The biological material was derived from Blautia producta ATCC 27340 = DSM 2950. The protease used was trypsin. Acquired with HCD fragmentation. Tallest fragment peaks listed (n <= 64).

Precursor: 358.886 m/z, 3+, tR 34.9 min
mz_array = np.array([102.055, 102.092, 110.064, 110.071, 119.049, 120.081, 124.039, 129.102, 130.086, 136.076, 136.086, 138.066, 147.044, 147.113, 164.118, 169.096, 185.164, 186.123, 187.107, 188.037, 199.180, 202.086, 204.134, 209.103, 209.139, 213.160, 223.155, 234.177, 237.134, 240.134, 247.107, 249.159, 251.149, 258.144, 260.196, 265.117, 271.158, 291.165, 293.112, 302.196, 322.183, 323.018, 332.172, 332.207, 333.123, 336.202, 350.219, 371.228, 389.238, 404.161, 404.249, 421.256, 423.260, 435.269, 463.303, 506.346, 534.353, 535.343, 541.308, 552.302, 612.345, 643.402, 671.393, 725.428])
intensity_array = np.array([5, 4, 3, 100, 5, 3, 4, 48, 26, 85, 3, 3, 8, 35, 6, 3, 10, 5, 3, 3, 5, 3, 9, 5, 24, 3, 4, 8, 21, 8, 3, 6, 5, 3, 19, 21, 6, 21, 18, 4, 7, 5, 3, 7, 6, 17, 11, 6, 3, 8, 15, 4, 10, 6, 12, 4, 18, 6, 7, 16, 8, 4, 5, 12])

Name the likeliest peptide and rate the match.
#1 HVILAHISGK | secure

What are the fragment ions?
110.06,b2-H2O(2+)
110.07,imm. H
129.10,y1-H2O
130.09,y1-NH3
147.11,y1
185.16,VI-CO internal
186.12,y2-H2O
187.11,y2-NH3
204.13,y2
209.10,AH internal
209.14,a2
213.16,VI internal
223.16,HI-CO internal
237.13,b2
240.13,ISG-H2O internal
251.15,HI internal
258.14,ISG internal
271.16,y5(2+)
291.17,y3
332.21,b3-H2O
336.20,b6(2+)
350.22,b3
404.25,y4
435.27,ILAH internal
463.30,b4
541.31,y5
612.35,y6
643.40,a6
671.39,b6
725.43,y7